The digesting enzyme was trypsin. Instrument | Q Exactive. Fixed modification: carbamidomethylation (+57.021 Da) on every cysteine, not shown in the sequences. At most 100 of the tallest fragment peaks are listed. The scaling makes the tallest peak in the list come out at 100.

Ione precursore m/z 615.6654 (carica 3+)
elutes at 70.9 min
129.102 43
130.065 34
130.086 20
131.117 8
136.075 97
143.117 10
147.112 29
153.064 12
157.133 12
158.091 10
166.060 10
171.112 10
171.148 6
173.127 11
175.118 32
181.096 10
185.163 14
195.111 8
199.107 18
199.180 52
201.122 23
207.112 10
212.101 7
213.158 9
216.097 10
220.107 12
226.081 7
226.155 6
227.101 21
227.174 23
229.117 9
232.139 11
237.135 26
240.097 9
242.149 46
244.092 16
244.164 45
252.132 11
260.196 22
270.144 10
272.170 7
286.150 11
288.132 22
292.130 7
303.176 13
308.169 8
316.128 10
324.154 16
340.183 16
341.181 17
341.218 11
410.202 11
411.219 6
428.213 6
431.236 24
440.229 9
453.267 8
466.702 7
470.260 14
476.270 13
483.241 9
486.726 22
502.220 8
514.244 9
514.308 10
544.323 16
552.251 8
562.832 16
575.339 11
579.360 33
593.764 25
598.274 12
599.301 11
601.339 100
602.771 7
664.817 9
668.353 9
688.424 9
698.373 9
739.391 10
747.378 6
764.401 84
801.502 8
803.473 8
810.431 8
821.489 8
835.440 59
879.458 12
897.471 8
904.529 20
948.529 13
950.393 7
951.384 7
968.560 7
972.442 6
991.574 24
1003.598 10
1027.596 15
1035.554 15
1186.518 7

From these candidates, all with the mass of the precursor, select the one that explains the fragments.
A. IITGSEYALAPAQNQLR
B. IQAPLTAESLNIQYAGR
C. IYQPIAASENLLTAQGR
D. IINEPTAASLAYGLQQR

Choice D (IINEPTAASLAYGLQQR).

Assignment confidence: 99%
Ion assignments: 175.118: y1 | 303.176: y2 | 431.236: y3 | 544.323: y4 | 601.339: y5 | 764.401: y6 | 835.440: y7 | 948.529: y8 | 1035.554: y9 | 227.174: b2 | 341.218: b3 | 470.260: b4 | 668.353: b6 | 739.391: b7 | 810.431: b8 | 897.471: b9 | 158.091: y1-NH3 | 286.150: y2-NH3 | 747.378: y6-NH3 | 879.458: b9-H2O | 199.180: a2 | 252.132: internal PTA-H2O | 270.144: internal PTA | 292.130: internal AYG | 341.181: internal PTAA | 428.213: internal PTAAS | 136.075: immonium Y